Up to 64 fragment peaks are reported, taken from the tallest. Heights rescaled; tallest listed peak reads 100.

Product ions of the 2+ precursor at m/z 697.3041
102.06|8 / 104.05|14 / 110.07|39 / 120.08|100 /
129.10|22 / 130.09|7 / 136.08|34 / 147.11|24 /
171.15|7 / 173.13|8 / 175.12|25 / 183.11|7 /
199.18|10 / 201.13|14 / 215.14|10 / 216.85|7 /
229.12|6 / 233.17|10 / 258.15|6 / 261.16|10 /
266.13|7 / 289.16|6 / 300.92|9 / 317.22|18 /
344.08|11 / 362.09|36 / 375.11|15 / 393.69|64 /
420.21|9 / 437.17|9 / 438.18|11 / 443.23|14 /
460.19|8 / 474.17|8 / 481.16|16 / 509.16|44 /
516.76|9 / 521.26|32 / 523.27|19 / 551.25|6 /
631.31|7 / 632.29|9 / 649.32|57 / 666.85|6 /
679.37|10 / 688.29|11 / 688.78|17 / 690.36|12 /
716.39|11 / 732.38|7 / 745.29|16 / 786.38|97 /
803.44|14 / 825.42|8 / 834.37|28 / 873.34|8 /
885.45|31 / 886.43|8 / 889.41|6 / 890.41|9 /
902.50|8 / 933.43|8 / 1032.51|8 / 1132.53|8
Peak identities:
m/z 120.08: imm. F
m/z 786.38: y6+
m/z 393.69: y6++
m/z 649.32: y5+
m/z 509.16: b4+
m/z 110.07: imm. H
m/z 362.09: b3+
m/z 521.26: y4+
m/z 885.45: y7+
m/z 175.12: y1+
m/z 688.78: p-NH3++
m/z 745.29: b6+
m/z 481.16: a4+
m/z 443.23: y7++
m/z 104.05: imm. M
m/z 344.08: b3-H2O+
m/z 632.29: y5-NH3+
m/z 420.21: y3+
m/z 516.76: y8++
m/z 1032.51: y8+
m/z 631.31: y5-H2O+
m/z 266.13: internal-HQ
m/z 289.16: y2+
Top hit: C(pyrocam)SMFVHQTMNR
Est. probability: 70%

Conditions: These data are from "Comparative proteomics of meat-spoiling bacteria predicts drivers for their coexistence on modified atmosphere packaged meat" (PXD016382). Enzyme: trypsin. Peptides were fragmented with HCD and the spectra were recorded on Q Exactive HF-X.